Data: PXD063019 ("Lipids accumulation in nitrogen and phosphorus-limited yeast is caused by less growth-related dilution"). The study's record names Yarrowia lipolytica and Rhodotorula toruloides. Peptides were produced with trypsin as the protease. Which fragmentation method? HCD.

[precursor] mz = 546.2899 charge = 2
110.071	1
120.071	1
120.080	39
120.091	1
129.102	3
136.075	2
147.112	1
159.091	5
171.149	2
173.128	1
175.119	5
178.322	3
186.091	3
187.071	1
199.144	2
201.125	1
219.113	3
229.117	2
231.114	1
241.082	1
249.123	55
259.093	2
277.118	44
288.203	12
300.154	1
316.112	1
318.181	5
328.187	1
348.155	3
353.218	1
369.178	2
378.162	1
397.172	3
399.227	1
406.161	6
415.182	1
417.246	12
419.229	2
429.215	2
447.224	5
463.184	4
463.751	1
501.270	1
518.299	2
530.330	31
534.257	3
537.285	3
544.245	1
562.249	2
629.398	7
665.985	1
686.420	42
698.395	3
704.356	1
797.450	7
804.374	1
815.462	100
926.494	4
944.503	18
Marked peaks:
- immonium F, 120.080
- y1, 175.119
- EG internal, 187.071
- EE-H2O internal, 241.082
- a2, 249.123
- EE internal, 259.093
- b2, 277.118
- y2, 288.203
- EEG internal, 316.112
- a3, 378.162
- b3, 406.161
- EEGV internal, 415.182
- y3, 417.246
- b4, 463.184
- y8-H2O 2+, 463.751
- y4, 530.330
- a5, 534.257
- precursor-H2O 2+, 537.285
- b5-H2O, 544.245
- b5, 562.249
- y5, 629.398
- y6, 686.420
- y7-H2O, 797.450
- b7, 804.374
- y7, 815.462
- y8-H2O, 926.494
- y8, 944.503
Peptide matches: {"FEEGVLELR": "99%"}
Precursor error: -0.6 ppm | Intensity explained: 86% | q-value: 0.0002 | Protein match: FGENESH: predicted gene_16.117 protein (SEY1, A0A0K3CRV0) | Residues: 293-301 | Stretches of unproven order: none